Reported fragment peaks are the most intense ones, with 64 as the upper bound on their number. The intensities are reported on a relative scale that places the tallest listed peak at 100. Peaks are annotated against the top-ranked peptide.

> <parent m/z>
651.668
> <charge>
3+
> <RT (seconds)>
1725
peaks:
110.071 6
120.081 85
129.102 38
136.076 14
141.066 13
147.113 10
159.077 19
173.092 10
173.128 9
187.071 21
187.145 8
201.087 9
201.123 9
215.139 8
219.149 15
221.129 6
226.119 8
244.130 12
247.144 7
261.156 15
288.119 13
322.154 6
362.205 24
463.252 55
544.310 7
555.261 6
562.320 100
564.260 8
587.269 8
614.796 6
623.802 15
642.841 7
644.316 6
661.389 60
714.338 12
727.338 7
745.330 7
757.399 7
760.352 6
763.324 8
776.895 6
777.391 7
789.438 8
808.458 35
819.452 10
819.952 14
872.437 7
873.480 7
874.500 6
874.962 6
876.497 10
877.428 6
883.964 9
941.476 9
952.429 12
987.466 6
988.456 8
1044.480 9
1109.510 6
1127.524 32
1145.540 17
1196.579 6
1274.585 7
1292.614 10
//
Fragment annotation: y(1) +K (147.11); y(2) +N (261.16); y(3) +T (362.21); y(4) +T (463.25); y(5) +V (562.32); y(6) +V (661.39); y(7) +F (808.46); y(11) (1196.58); y(14)++ +DKL (776.90); y(16)++ +TL (883.96); y(17)++ +D (941.48); b(2) +AD (187.07); b(3) +T (288.12); b(8) (872.44); b(9) +D (987.47); b(10) +G (1044.48); b(11) +T (1145.54); b(12) +F (1292.61); y(1)-H2O (129.10); y(2)-NH3 (244.13); y(3)-NH3++ (173.09); y(5)-H2O (544.31); y(16)-H2O++ (874.96); b(11)-H2O (1127.52); b(11)-H2O++ (564.26); b(12)-H2O (1274.59); a(2) (159.08); internal VT-CO (173.13); internal TL-CO (187.15); internal VT (201.12); internal TL (215.14); internal FV-CO (219.15); internal FV (247.14); imm F (120.08); y(14)++ 13C (777.39)
Sequence: ADTLDKLDDGTFVVTTNK - 99%
Mods: none
Intensity explained: 74%
Taxon: Cellulophaga lytica
Precursor neutral mass: 1951.982 Da

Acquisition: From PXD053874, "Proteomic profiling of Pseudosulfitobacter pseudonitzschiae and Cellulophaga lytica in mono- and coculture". Organisms in this study: Cellulophaga lytica and Pseudosulfitobacter pseudonitzschiae. Experimental condition: material: cells from agar colonies; medium: RMAR agar (1.2% agar). Proteins were cut into peptides with trypsin. Which instrument and fragmentation? Orbitrap Exploris 480 and HCD.